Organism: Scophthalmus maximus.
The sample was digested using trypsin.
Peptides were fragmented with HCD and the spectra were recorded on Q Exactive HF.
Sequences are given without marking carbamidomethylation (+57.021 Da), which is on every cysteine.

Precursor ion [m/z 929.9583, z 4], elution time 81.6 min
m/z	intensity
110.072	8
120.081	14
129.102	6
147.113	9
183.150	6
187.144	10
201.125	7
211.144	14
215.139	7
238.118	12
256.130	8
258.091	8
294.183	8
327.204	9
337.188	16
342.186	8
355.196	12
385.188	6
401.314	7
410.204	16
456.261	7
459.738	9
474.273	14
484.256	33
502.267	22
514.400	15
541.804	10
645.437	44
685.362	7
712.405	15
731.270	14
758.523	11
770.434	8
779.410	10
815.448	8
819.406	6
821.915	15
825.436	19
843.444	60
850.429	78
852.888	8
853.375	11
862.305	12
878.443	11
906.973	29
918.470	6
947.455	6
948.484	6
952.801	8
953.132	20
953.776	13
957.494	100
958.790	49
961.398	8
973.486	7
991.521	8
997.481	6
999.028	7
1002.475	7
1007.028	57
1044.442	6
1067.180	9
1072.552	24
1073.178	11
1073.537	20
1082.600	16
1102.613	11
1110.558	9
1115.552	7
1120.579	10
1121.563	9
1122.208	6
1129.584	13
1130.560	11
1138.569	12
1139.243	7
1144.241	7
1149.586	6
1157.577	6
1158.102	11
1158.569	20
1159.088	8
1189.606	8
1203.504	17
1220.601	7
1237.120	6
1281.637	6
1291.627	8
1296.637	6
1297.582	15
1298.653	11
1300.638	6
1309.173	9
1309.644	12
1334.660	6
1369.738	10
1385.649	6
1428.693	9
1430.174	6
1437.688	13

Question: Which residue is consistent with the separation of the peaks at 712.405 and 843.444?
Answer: Gap of 131.039 observed, consistent with residue mass 131.040 for methionine (M).

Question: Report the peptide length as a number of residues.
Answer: The peptide has 35 residues.

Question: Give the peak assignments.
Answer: 147.11: y_1; 294.18: y_2; 1082.60: y_9; 541.80: y_9^2; 685.36: y_12^2; 821.92: y_14^2; 850.43: y_15^2; 906.97: y_16^2; 957.49: y_17^2; 1007.03: y_18^2; 1072.55: y_19^2; 1129.58: y_20^2; 1237.12: y_23^2; 1437.69: y_27^2; 958.79: y_27^3; 1002.48: y_28^3; 1220.60: y_34^3; 256.13: b_3; 355.20: b_4; 502.27: b_5; 712.41: b_7; 843.44: b_8; 129.10: y_1-H2O; 1281.64: y_11-NH3; 948.48: y_17-H2O^2; 1300.64: y_25-NH3^2; 1428.69: y_27-H2O^2; 238.12: b_3-H2O; 337.19: b_4-H2O; 484.26: b_5-H2O; 825.44: b_8-H2O; 327.20: a_4; 474.27: a_5; 815.45: a_8; 183.15: internal-PL-CO; 187.14: internal-TL-CO; 201.13: internal-TV; 211.14: internal-PL; 215.14: internal-TL; 258.09: internal-PC; 342.19: internal-PLM; 120.08: F immonium

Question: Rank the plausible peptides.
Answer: GPTVFPLMPCGSGTGNMVTLGCLATDFRPSSLTFK, confident

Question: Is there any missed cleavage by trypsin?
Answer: No, none.

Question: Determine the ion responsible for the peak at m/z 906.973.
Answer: m/z 906.973 represents y_16^2, namely the last 16 residues (LGCLATDFRPSSLTFK), charge 2+.

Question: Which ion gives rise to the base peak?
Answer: The signal at m/z 957.494 is annotated y_17^2: the last 17 residues (TLGCLATDFRPSSLTFK), charge 2+.